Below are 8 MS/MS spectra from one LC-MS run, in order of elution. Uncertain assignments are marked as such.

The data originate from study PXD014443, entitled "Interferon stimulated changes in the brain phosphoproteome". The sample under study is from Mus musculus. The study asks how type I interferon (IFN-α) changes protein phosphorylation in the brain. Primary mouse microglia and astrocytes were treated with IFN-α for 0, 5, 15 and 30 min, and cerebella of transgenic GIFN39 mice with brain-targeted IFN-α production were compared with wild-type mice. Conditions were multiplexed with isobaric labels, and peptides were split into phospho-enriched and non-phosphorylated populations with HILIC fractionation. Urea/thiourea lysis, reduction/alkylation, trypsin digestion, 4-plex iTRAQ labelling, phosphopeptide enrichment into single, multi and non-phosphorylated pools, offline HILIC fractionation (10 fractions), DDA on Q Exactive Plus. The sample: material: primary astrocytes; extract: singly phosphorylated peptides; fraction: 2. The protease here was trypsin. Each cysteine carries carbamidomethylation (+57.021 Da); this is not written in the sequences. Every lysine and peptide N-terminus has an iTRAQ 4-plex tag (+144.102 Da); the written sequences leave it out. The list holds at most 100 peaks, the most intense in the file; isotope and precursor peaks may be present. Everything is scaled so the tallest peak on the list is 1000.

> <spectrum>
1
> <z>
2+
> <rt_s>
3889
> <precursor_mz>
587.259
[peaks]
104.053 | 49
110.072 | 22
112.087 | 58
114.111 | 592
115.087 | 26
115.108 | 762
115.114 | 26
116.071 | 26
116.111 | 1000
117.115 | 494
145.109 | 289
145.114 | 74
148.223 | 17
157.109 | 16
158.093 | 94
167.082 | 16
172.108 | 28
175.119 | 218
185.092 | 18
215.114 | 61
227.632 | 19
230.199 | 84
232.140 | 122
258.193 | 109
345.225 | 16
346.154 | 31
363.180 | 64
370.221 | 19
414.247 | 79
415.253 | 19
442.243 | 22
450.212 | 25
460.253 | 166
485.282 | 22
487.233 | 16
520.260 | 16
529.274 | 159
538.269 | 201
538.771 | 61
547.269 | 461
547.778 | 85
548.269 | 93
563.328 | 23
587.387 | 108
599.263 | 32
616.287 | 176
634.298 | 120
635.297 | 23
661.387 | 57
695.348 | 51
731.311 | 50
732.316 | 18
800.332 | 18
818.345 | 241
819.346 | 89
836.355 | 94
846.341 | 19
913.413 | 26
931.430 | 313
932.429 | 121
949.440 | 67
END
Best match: LSDS[+79.9663]PSMGR [0.99]
Elemental formula: C41[13C]3H77N13[15N]O19PS
Explained peaks: Imm-M 104.053 | Imm-R-NH3 112.087 | tag reporter 114.111 | tag reporter 115.108 | tag reporter 115.114 | tag reporter 116.111 | tag reporter 117.115 | cleaved tag 145.109 | y1-H2O+ 157.109 | y1-NH3+ 158.093 | int. PS-H2O 167.082 | y1+ 175.119 | int. PS 185.092 | y2-NH3+ 215.114 | a1+ 230.199 | y2+ 232.140 | b1+ 258.193 | b2+ 345.225 | y3-NH3+ 346.154 | y3+ 363.180 | b3-H2O+ 442.243 | y4+ 450.212 | b3+ 460.253 | b4-H3PO4+ 529.274 | parent-H3PO4++ 538.269 | parent-H3PO4++ 13C 538.771 | y5+ 547.269 | y5+ 13C 548.269 | y6-H3PO4+ 616.287 | y7-H3PO4+ 731.311 | y7-H3PO4+ 13C 732.316 | y8-H3PO4+ 818.345 | y8-H3PO4+ 13C 819.346

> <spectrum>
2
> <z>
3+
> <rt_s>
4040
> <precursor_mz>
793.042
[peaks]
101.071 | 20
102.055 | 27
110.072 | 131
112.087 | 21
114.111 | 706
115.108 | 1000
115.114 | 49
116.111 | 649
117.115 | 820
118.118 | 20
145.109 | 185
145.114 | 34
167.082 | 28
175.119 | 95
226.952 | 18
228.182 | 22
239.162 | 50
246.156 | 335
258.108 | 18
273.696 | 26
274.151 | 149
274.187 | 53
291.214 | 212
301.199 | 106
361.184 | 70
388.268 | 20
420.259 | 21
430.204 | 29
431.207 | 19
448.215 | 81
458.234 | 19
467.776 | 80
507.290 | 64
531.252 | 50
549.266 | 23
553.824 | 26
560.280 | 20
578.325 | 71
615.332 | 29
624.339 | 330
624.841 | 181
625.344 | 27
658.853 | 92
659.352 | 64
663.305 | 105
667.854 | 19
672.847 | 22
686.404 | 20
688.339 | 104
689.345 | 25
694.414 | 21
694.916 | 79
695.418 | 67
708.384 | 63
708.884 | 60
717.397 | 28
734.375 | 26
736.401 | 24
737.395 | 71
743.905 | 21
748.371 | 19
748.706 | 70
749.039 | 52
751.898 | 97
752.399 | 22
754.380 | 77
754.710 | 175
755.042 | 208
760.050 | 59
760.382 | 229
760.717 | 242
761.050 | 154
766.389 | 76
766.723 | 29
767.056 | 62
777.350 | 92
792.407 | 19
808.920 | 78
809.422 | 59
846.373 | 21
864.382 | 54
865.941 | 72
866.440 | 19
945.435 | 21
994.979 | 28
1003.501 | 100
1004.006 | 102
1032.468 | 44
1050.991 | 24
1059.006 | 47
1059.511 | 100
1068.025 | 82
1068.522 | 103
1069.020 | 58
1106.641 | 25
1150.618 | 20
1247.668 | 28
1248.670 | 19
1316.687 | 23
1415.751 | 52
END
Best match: ESSTNNSVS[+79.9663]PSESLRASEK [0.99]
Elemental formula: C87[13C]6H158N27[15N]2O41P
Explained peaks: Imm-E 102.055 | Imm-R-NH3 112.087 | tag reporter 114.111 | tag reporter 115.108 | tag reporter 115.114 | tag reporter 116.111 | tag reporter 117.115 | tag reporter 13C 118.118 | cleaved tag 145.109 | a1+ 246.156 | b1+ 274.151 | y1-NH3+ 274.187 | y1+ 291.214 | b2+ 361.184 | y2+ 420.259 | b3-H2O+ 430.204 | b3+ 448.215 | y7++ 467.776 | y3+ 507.290 | b4-H2O+ 531.252 | b4+ 549.266 | y4+ 578.325 | y10-H2O++ 615.332 | y10++ 624.339 | y10++ 13C 624.841 | y10++ 13C2 625.344 | y11-H3PO4++ 658.853 | y11-H3PO4++ 13C 659.352 | b5+ 663.305 | y12-H3PO4++ 708.384 | y12-H3PO4++ 13C 708.884 | y5-NH3+ 717.397 | y12-H2O++ 748.371 | y13-H3PO4++ 751.898 | y13-H3PO4++ 13C 752.399 | parent-H3PO4+++ 760.382 | parent-H3PO4+++ 13C 760.717 | parent-H3PO4+++ 13C2 761.050 | b6+ 777.350 | y14-H3PO4++ 808.920 | y14-H3PO4++ 13C 809.422 | b7-H2O+ 846.373 | b7+ 864.382 | y15-H3PO4++ 865.941 | y15-H3PO4++ 13C 866.440 | b8-H2O+ 945.435 | b18-H3PO4++ 994.979 | y18-H3PO4++ 1003.501 | y18-H3PO4++ 13C 1004.006 | b9-H3PO4+ 1032.468 | y9+ 1150.618 | y10+ 1247.668 | y10+ 13C 1248.670 | y11-H3PO4+ 1316.687 | y12-H3PO4+ 1415.751

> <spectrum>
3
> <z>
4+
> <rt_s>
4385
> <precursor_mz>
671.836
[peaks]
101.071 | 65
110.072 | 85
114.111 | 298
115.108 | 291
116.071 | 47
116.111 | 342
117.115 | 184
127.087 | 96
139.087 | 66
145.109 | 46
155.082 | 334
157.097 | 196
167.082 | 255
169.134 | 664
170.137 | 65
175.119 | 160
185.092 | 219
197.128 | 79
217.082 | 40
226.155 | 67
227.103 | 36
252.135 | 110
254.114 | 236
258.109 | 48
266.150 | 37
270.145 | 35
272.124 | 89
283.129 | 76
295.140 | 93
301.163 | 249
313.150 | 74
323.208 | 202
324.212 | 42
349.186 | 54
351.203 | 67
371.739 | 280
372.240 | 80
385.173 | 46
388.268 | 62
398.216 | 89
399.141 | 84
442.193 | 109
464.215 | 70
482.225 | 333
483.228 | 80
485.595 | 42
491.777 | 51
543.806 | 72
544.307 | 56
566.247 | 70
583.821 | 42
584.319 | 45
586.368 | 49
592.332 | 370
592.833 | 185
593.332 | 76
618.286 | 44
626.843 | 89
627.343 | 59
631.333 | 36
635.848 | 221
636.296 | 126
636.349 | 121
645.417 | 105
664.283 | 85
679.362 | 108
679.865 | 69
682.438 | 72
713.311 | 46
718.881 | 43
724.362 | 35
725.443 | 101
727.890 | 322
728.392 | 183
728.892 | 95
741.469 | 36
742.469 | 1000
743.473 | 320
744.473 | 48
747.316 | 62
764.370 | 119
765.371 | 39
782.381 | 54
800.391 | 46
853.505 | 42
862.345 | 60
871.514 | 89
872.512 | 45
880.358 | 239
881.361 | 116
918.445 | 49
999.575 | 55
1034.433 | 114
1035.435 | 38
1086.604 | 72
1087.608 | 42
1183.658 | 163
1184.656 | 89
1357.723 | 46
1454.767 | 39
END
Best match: SS[+79.9663]PPATDPGPVPSSPSQEPPTKR [0.80]; else S[+79.9663]SPPATDPGPVPSSPSQEPPTKR [0.15]
Explained peaks under the best match: Imm-Q 101.071 | tag reporter 114.111 | tag reporter 115.108 | tag reporter 116.111 | tag reporter 117.115 | int. PG-CO 127.087 | cleaved tag 145.109 | int. PG 155.082 | int. PS-CO 157.097 | int. PS-H2O 167.082 | int. PV-CO 169.134 | int. PV-CO 13C 170.137 | y1+ 175.119 | int. PS 185.092 | int. PV 197.128 | int. TD 217.082 | int. EP 227.103 | int. PGP 252.135 | int. PSS-H2O 254.114 | int. QE 258.109 | int. PPA 266.150 | int. PAT 270.145 | int. PSS 272.124 | int. PSQ-H2O 295.140 | b2-H3PO4+ 301.163 | int. PSQ 313.150 | int. PGPV 351.203 | y5++ 371.739 | y5++ 13C 372.240 | int. PATD 385.173 | b3-H3PO4+ 398.216 | b2+ 399.141 | int. PSQE 442.193 | int. PPATD 482.225 | int. PPATD 13C 483.228 | y12+++ 485.595 | y7-NH3++ 491.777 | y8++ 543.806 | y8++ 13C 544.307 | y9-NH3++ 583.821 | y9-NH3++ 13C 584.319 | y9++ 592.332 | y9++ 13C 592.833 | y9++ 13C2 593.332 | y10-H2O++ 626.843 | y10-H2O++ 13C 627.343 | y10++ 635.848 | int. PSQEPP 636.296 | y10++ 13C 636.349 | y4+ 645.417 | b5+ 664.283 | y11++ 679.362 | y11++ 13C 679.865 | y12-H2O++ 718.881 | y5-NH3+ 725.443 | y12++ 727.890 | y12++ 13C 728.392 | y12++ 13C2 728.892 | y5+ 742.469 | y5+ 13C 743.473 | y5+ 13C2 744.473 | b6-H2O+ 747.316 | b7-H3PO4+ 782.381 | y6-H2O+ 853.505 | b7-H2O+ 862.345 | y6+ 871.514 | y6+ 13C 872.512 | b7+ 880.358 | b7+ 13C 881.361 | y7+ 999.575 | b9+ 1034.433 | b9+ 13C 1035.435 | y8+ 1086.604 | y8+ 13C 1087.608 | y9+ 1183.658 | y9+ 13C 1184.656 | y11+ 1357.723 | y12+ 1454.767

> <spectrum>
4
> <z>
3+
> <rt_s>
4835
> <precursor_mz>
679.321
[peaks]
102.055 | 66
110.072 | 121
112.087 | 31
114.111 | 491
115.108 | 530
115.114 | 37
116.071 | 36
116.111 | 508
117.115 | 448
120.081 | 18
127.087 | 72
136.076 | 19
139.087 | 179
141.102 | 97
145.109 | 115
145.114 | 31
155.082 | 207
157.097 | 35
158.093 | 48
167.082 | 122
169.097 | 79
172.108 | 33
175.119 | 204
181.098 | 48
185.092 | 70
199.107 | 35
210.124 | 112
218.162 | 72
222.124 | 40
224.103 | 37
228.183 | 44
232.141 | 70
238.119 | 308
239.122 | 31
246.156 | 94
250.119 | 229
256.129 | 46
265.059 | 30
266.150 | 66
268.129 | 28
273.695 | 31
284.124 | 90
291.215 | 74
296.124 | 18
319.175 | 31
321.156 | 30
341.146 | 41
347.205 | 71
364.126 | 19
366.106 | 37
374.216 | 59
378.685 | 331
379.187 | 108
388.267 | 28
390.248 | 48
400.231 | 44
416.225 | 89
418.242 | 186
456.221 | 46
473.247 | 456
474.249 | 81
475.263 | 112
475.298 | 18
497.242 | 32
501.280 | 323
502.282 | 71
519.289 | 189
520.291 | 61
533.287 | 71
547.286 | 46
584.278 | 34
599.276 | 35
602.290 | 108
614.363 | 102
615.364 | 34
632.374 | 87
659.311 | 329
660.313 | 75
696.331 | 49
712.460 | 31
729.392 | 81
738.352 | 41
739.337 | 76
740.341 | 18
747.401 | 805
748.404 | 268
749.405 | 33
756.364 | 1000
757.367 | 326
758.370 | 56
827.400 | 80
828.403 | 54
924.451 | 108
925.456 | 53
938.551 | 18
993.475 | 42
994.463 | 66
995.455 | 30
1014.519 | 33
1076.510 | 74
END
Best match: TTATLDPTS[+79.9663]PAPGEGPSGR [0.95]
Elemental formula: C79[13C]3H135N23[15N]O34P
Explained peaks: Imm-E 102.055 | Imm-R-NH3 112.087 | tag reporter 114.111 | tag reporter 115.108 | tag reporter 115.114 | tag reporter 116.111 | tag reporter 117.115 | int. PG-CO 127.087 | int. PA-CO 141.102 | cleaved tag 145.109 | int. PG 155.082 | int. PS-CO 157.097 | y1-NH3+ 158.093 | int. PS-H2O 167.082 | int. PA 169.097 | y1+ 175.119 | int. PT-H2O 181.098 | int. PS 185.092 | int. PT 199.107 | a1+ 218.162 | y2+ 232.141 | b1+ 246.156 | int. S[+79.9663]P 265.059 | int. PAP 266.150 | int. PGE 284.124 | y3+ 319.175 | y7-H2O++ 321.156 | int. PGEG 341.146 | b2+ 347.205 | int. PTS[+79.9663] 366.106 | y8++ 378.685 | y8++ 13C 379.187 | a3+ 390.248 | b3-H2O+ 400.231 | y4+ 416.225 | b3+ 418.242 | y5-NH3+ 456.221 | y5+ 473.247 | y5+ 13C 474.249 | y11-H3PO4++ 497.242 | b4-H2O+ 501.280 | b4-H2O+ 13C 502.282 | b4+ 519.289 | b4+ 13C 520.291 | y6-H2O+ 584.278 | y6+ 602.290 | b5-H2O+ 614.363 | b5-H2O+ 13C 615.364 | b5+ 632.374 | y7+ 659.311 | y7+ 13C 660.313 | b6-H2O+ 729.392 | y8-H2O+ 738.352 | y8-NH3+ 739.337 | y8-NH3+ 13C 740.341 | b6+ 747.401 | b6+ 13C 748.404 | b6+ 13C2 749.405 | y8+ 756.364 | y8+ 13C 757.367 | y8+ 13C2 758.370 | y9+ 827.400 | y9+ 13C 828.403 | y10+ 924.451 | y10+ 13C 925.456 | y11-H3PO4+ 993.475 | b9-H3PO4+ 1014.519

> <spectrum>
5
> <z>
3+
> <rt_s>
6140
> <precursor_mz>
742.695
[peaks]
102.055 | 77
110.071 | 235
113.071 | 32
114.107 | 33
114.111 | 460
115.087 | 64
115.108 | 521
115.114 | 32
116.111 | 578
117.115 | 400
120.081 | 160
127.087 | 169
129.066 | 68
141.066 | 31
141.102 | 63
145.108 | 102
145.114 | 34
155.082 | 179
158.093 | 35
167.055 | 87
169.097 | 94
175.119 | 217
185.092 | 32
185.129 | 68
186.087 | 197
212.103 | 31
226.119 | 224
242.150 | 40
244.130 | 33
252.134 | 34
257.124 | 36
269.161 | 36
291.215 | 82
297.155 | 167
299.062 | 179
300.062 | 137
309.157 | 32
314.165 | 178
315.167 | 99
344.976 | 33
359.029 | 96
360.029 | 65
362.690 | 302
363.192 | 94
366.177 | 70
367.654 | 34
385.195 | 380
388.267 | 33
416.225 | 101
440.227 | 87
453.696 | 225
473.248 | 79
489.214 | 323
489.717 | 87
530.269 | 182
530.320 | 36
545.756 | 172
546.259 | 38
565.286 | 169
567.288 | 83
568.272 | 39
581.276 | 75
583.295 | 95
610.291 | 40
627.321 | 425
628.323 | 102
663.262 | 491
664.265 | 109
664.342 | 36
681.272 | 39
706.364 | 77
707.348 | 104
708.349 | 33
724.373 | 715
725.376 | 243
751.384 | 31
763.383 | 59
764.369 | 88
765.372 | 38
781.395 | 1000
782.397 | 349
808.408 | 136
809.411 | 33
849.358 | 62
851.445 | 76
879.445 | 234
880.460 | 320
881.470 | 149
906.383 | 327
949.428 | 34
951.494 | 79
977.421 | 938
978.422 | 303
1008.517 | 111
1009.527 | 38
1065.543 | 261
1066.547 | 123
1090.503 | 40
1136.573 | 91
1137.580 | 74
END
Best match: NGS[+79.9663]PTPAGALAGGAVGPPGGPGSR [0.99]
Elemental formula: C88[13C]3H149N29[15N]O33P
Explained peaks: tag reporter 114.107 | tag reporter 114.111 | tag reporter 115.108 | tag reporter 115.114 | tag reporter 116.111 | tag reporter 117.115 | int. GP-CO 127.087 | int. AG 129.066 | int. PA-CO 141.102 | cleaved tag 145.108 | int. GP 155.082 | y1-NH3+ 158.093 | int. PA 169.097 | y1+ 175.119 | int. AL 185.129 | int. AGG 186.087 | int. PGG 212.103 | int. PAG 226.119 | int. GAL 242.150 | int. GPP 252.134 | y6-NH3++ 257.124 | int. PAGA 297.155 | int. GPPG 309.157 | y7++ 314.165 | y8++ 362.690 | y8++ 13C 363.192 | int. PGGPG 366.177 | b3-H3PO4+ 385.195 | y4+ 416.225 | y5+ 473.248 | y6+ 530.269 | b5-H3PO4+ 583.295 | y7-NH3+ 610.291 | y7+ 627.321 | y7+ 13C 628.323 | b5-H2O+ 663.262 | b5-H2O+ 13C 664.265 | b5+ 681.272 | y8-H2O+ 706.364 | y8-NH3+ 707.348 | y8-NH3+ 13C 708.349 | y8+ 724.373 | y8+ 13C 725.376 | b7-H3PO4+ 751.384 | y9-H2O+ 763.383 | y9-NH3+ 764.369 | y9-NH3+ 13C 765.372 | y9+ 781.395 | y9+ 13C 782.397 | b8-H3PO4+ 808.408 | b8-H3PO4+ 13C 809.411 | b7+ 849.358 | b9-H3PO4+ 879.445 | y10+ 880.460 | y10+ 13C 881.470 | b8+ 906.383 | a9+ 949.428 | y11+ 951.494 | b9+ 977.421 | b9+ 13C 978.422 | y12+ 1008.517 | y12+ 13C 1009.527 | y13+ 1065.543 | y13+ 13C 1066.547 | b10+ 1090.503 | y14+ 1136.573 | y14+ 13C 1137.580

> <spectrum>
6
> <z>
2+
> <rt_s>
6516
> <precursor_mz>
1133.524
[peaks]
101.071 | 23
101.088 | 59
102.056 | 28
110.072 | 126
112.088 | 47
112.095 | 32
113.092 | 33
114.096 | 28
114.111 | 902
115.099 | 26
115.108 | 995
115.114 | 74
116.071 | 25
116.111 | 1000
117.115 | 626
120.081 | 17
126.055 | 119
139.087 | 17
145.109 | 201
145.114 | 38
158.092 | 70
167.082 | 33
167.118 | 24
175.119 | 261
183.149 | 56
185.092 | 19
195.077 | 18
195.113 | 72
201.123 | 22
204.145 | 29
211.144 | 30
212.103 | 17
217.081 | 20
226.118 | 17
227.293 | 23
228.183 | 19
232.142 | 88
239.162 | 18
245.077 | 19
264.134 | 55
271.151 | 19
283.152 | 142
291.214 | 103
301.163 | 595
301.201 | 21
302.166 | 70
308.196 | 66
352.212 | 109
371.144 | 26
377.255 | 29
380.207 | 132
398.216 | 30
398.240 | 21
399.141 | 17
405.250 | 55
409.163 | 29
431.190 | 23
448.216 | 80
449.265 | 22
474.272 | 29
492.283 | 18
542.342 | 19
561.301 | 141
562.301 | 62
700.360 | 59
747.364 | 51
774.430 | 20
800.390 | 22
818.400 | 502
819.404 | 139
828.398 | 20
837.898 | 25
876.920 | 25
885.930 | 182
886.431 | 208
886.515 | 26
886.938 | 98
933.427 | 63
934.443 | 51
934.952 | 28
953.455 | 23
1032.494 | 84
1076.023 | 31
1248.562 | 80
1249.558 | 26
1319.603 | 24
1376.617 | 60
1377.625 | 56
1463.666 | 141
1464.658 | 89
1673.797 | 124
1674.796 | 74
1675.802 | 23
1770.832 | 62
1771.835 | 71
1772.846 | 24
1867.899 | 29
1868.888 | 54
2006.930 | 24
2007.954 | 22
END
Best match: SS[+79.9663]PPPLSGASEVDAGELGSER [0.98]
Elemental formula: C88[13C]3H149N25[15N]O39P
Explained peaks: Imm-E 102.056 | Imm-R-NH3 112.088 | tag reporter 114.111 | tag reporter 115.108 | tag reporter 115.114 | tag reporter 116.111 | tag reporter 117.115 | cleaved tag 145.109 | y1-NH3+ 158.092 | int. PP-CO 167.118 | y1+ 175.119 | int. PL-CO 183.149 | int. PP 195.113 | int. LS 201.123 | a1+ 204.145 | int. PL 211.144 | int. SE 217.081 | b1+ 232.142 | b2-H3PO4+ 301.163 | b2-H3PO4+ 13C 302.166 | int. PPL 308.196 | a2+ 371.144 | b3-H3PO4+ 398.216 | b2+ 399.141 | int. PPPL 405.250 | y4-NH3+ 431.190 | y4+ 448.216 | int. PPPLS 492.283 | y5+ 561.301 | y5+ 13C 562.301 | y7+ 747.364 | y8-H2O+ 800.390 | y8+ 818.400 | y8+ 13C 819.404 | y17-H2O++ 828.398 | y18-H2O++ 876.920 | y18++ 885.930 | y18++ 13C 886.431 | y18++ 13C2 886.938 | y9+ 933.427 | y19++ 934.443 | y19++ 13C 934.952 | y10+ 1032.494 | y12+ 1248.562 | y12+ 13C 1249.558 | y13+ 1319.603 | y14+ 1376.617 | y14+ 13C 1377.625 | y15+ 1463.666 | y15+ 13C 1464.658 | y17+ 1673.797 | y17+ 13C 1674.796 | y17+ 13C2 1675.802 | y18+ 1770.832 | y18+ 13C 1771.835 | y18+ 13C2 1772.846 | y19+ 1867.899 | y19+ 13C 1868.888

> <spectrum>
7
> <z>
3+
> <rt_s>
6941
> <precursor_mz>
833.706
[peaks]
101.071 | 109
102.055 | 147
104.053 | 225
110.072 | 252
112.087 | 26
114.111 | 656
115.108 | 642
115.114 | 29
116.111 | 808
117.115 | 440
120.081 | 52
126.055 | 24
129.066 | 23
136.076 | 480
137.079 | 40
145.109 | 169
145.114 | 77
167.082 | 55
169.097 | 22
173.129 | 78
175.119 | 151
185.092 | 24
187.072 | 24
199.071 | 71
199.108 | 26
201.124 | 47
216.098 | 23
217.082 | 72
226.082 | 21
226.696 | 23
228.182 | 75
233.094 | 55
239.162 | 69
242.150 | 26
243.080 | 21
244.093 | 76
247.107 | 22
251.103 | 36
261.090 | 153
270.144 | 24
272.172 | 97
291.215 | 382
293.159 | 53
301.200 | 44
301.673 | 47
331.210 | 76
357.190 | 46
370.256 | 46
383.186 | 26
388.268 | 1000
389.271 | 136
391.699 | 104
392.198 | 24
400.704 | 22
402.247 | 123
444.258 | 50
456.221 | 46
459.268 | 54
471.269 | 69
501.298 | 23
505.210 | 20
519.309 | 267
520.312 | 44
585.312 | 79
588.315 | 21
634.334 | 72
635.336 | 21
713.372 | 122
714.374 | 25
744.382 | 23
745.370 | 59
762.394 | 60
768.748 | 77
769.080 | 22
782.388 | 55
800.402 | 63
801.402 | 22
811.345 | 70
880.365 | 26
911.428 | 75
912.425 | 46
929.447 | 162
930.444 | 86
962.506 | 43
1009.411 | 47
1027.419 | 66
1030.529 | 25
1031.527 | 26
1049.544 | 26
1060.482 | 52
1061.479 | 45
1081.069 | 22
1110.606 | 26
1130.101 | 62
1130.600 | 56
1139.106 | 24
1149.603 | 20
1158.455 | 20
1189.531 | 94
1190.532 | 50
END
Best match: SVAS[+79.9663]NQSEMEYSSLQDMPK [0.99]
Elemental formula: C95[13C]6H164N25[15N]2O40PS2
Explained peaks: Imm-Q 101.071 | Imm-E 102.055 | Imm-M 104.053 | tag reporter 114.111 | tag reporter 115.108 | tag reporter 115.114 | tag reporter 116.111 | tag reporter 117.115 | Imm-Y 136.076 | Imm-Y 13C 137.079 | cleaved tag 145.109 | int. SL-CO 173.129 | int. SE-H2O 199.071 | int. SL 201.124 | int. QS 216.098 | int. SE 217.082 | int. EM-CO 233.094 | int. LQ 242.150 | int. EM-H2O 243.080 | int. QD 244.093 | int. YS 251.103 | int. EM 261.090 | y1+ 291.215 | b2+ 331.210 | y2-H2O+ 370.256 | y2+ 388.268 | y2+ 13C 389.271 | b3+ 402.247 | b4-H3PO4+ 471.269 | y3-H2O+ 501.298 | y3+ 519.309 | y3+ 13C 520.312 | b5-H3PO4+ 585.312 | y4+ 634.334 | y4+ 13C 635.336 | b6-H3PO4+ 713.372 | b6-H3PO4+ 13C 714.374 | y5-H2O+ 744.382 | y5-NH3+ 745.370 | y5+ 762.394 | b7-H3PO4+ 800.402 | b7-H3PO4+ 13C 801.402 | b6+ 811.345 | b7-H2O+ 880.365 | b8-H3PO4+ 929.447 | b8-H3PO4+ 13C 930.444 | y7+ 962.506 | b8-H2O+ 1009.411 | b8+ 1027.419 | y8-H2O+ 1031.527 | y8+ 1049.544 | b9-H3PO4+ 1060.482 | b9-H3PO4+ 13C 1061.479 | b9+ 1158.455 | b10-H3PO4+ 1189.531 | b10-H3PO4+ 13C 1190.532

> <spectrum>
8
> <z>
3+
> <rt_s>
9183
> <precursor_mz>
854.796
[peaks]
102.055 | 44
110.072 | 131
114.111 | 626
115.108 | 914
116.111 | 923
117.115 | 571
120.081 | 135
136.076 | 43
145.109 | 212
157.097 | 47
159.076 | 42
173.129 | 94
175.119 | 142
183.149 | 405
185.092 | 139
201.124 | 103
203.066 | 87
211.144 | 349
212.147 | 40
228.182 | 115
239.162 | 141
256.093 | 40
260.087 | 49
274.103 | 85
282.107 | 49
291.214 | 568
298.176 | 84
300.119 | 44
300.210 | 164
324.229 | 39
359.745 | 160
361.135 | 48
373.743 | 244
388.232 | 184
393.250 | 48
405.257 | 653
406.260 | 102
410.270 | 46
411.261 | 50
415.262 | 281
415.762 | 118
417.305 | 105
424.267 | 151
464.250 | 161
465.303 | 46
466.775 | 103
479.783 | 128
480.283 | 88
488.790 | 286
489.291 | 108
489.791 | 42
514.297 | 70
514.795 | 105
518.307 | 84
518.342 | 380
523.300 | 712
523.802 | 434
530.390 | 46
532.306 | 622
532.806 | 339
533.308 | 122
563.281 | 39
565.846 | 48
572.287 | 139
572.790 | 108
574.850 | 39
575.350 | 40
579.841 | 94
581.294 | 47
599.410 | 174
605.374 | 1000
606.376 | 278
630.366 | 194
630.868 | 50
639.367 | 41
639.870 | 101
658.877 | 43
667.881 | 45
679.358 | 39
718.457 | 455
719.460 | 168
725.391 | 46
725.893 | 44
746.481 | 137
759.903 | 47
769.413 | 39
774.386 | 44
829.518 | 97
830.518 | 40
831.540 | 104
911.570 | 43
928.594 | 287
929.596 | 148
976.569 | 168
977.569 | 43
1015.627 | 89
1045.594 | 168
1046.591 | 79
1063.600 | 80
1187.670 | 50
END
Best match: KLS[+79.9663]FTESLTGDSPLLSLNK [0.99]
Elemental formula: C103[13C]9H189N25[15N]3O37P
Explained peaks: Imm-E 102.055 | tag reporter 114.111 | tag reporter 115.108 | tag reporter 116.111 | tag reporter 117.115 | Imm-F 120.081 | cleaved tag 145.109 | int. SP-CO 157.097 | int. TG 159.076 | int. SL-CO 173.129 | int. PL-CO 183.149 | int. SP 185.092 | int. SL 201.124 | int. DS 203.066 | int. PL 211.144 | int. PL 13C 212.147 | int. TGD-H2O 256.093 | int. GDS 260.087 | int. TGD 274.103 | int. DSP-H2O 282.107 | y1+ 291.214 | int. SPL 298.176 | int. DSP 300.119 | b3-H3PO4++ 300.210 | int. PLL 324.229 | int. TGDS 361.135 | b4-H3PO4++ 373.743 | y2-NH3+ 388.232 | y2+ 405.257 | y2+ 13C 406.260 | int. SPLL 411.261 | b1+ 417.305 | b5-H3PO4++ 424.267 | b5-H2O++ 464.250 | b6-H3PO4++ 488.790 | b6-H3PO4++ 13C 489.291 | b6-H3PO4++ 13C2 489.791 | y3+ 518.342 | b2+ 530.390 | b7-H3PO4++ 532.306 | b7-H3PO4++ 13C 532.806 | b7-H3PO4++ 13C2 533.308 | b7-H2O++ 572.287 | b7-H2O++ 13C 572.790 | b7++ 581.294 | b3-H3PO4+ 599.410 | y4+ 605.374 | y4+ 13C 606.376 | b9-H3PO4++ 639.367 | b10-H3PO4++ 667.881 | b9-H2O++ 679.358 | y5+ 718.457 | y5+ 13C 719.460 | b11-H3PO4++ 725.391 | b11-H3PO4++ 13C 725.893 | b4-H3PO4+ 746.481 | b11++ 774.386 | y6+ 831.540 | y7-NH3+ 911.570 | y7+ 928.594 | y7+ 13C 929.596 | b6-H3PO4+ 976.569 | b6-H3PO4+ 13C 977.569 | y8+ 1015.627 | b7-H3PO4+ 1063.600 | y10+ 1187.670